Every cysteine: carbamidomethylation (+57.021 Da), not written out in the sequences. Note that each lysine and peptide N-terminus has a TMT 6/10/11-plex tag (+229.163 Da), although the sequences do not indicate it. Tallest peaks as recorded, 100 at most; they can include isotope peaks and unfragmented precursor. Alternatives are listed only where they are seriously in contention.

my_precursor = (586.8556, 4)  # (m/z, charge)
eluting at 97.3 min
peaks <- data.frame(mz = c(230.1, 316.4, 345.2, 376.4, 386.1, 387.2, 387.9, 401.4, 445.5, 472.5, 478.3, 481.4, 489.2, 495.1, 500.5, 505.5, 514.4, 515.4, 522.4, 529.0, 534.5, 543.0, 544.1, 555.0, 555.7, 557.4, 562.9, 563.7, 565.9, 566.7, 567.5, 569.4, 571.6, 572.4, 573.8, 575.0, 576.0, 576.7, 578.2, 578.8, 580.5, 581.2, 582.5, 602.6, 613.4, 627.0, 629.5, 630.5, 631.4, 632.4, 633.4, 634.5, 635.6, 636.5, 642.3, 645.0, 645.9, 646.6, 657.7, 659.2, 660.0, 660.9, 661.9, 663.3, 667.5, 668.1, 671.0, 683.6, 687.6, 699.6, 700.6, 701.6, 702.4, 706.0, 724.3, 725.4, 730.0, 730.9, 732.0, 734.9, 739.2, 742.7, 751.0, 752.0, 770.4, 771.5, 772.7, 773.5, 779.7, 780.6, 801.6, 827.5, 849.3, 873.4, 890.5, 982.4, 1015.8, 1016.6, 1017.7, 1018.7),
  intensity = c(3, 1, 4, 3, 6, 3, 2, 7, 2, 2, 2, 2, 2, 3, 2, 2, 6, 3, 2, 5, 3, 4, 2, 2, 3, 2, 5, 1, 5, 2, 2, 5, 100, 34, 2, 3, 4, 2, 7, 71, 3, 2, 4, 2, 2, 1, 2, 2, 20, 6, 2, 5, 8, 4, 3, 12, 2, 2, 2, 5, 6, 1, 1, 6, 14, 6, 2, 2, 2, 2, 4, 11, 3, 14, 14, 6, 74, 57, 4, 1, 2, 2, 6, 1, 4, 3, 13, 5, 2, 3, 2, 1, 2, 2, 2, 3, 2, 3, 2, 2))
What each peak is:
| m/z | ion |
|---|---|
| 571.6 | b6++ |
| 631.4 | y4 |
| 724.3 | y11++ |
| 667.5 | y14+++ |
| 772.7 | y12++ |
| 645.0 | b7++ |
| 701.6 | b8++ |
| 751.0 | b9++ |
| 632.4 | y4 M+1 |
| 529.0 | y8++ |
| 345.2 | b1 |
| 472.5 | y7++ |
| 602.6 | y9++ |
Match: DVKPENFLVGRPGTK
Reliability: confident
PTMs: only the fixed ones
Molecular formula: C98[13C]12H181N24[15N]3O28
Precursor error: +2.1 ppm
Bond coverage: 8 of 14
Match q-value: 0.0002
Protein match: Casein kinase I isoform gamma-2 (CSNK1G2, P78368)
Species: Homo sapiens
Precursor neutral mass: 2343.393 Da

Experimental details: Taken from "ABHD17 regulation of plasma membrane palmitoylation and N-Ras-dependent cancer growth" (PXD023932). The sample material stems from Homo sapiens. The sample: strain: OCI-AML3; material: cells. The sample was digested using trypsin. Note that fragmentation was by CID. The fragment scans are low resolution (about ±0.5 m/z).